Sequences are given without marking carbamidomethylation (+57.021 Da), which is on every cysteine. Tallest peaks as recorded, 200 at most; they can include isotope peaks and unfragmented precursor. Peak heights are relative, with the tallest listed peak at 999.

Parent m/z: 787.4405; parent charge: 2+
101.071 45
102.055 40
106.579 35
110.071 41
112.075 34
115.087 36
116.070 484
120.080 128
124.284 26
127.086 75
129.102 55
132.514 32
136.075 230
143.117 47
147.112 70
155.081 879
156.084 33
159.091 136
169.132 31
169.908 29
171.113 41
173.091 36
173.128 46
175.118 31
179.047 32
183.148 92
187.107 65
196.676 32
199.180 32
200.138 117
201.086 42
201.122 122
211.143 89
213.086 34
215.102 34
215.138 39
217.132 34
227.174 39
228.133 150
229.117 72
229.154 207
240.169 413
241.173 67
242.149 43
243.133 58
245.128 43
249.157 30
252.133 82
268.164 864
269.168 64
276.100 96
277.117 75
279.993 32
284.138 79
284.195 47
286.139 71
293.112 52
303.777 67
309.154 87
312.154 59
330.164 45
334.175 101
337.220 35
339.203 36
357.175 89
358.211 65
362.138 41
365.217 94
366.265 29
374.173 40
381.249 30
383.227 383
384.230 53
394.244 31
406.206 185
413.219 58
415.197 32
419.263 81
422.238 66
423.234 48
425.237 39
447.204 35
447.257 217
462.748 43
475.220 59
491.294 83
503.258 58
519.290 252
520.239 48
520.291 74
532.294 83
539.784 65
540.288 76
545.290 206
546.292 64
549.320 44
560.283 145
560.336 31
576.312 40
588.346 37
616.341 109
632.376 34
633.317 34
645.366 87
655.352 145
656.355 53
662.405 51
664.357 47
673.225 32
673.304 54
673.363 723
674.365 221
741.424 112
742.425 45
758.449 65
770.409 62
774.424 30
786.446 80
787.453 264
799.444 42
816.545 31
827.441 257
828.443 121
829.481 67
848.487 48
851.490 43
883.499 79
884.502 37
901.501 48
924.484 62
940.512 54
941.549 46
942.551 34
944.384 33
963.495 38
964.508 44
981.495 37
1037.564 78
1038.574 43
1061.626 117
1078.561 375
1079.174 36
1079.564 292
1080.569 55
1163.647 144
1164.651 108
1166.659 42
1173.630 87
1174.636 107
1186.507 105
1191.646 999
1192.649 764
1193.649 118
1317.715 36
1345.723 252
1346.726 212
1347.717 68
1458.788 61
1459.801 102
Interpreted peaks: y1 +P = 116.070, y2 +L = 229.154, y4 +PG = 383.227, y10 = 901.501, b2 +GP = 155.081, b3 +P = 252.133, b4 +G = 309.154, b5 +P = 406.206, b6 +P = 503.258, b7 +G = 560.283, b8 +L = 673.363, b9 +P = 770.409, b10 +G = 827.441, b11 +P = 924.484, b13 +PG = 1078.561, b14 +L = 1191.646, b16 +PG = 1345.723, b17 +L = 1458.788, y2-H2O = 211.143, y3-H2O = 268.164, y4-H2O = 365.217, b8-H2O = 655.352, b14-H2O = 1173.630, a2 = 127.086, a8 = 645.366, a9 = 742.425, a10 = 799.444, a14 = 1163.647, GL-CO internal = 143.117, GL internal = 171.113, LPGL internal = 381.249, PGLPG internal = 422.238, PGPPGL internal = 519.290, b2 isotope = 156.084, y3-H2O isotope = 269.168, y4 isotope = 384.230, PGPPGL internal isotope = 520.291, b8-H2O isotope = 656.355, b8 isotope = 674.365, b10 isotope = 828.443, b13 isotope = 1079.564, b13 2nd isotope = 1080.569, a14 isotope = 1164.651, b14-H2O isotope = 1174.636, b14 isotope = 1192.649, b14 2nd isotope = 1193.649, b16 isotope = 1346.726, b17 isotope = 1459.801
Top hit: GPPGPPGLPGPPGLPGLP (0.98)
PTMs: none
Chemical formula: C75H116N18O19
Calculated mass: 1572.8664 Da
Explained intensity: 58%
Bonds covered: 14 of 17
Protein match: Collagen alpha-1(IX) chain-like (LOC116296641, A0A6P8I6A9)
Measured neutral mass: 1572.866 Da
Specificity: one end was not made by the enzyme
Residues the ladder does not order: G1-P2, P12-G13, P15-G16

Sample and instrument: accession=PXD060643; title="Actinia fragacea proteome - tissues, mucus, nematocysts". Taxonomy: Actinia fragacea. Conditions of this sample: extract: SDT buffer protein extract, trypsin digest. The protein sample was treated with trypsin for digestion. Acquisition: HCD on Q Exactive HF.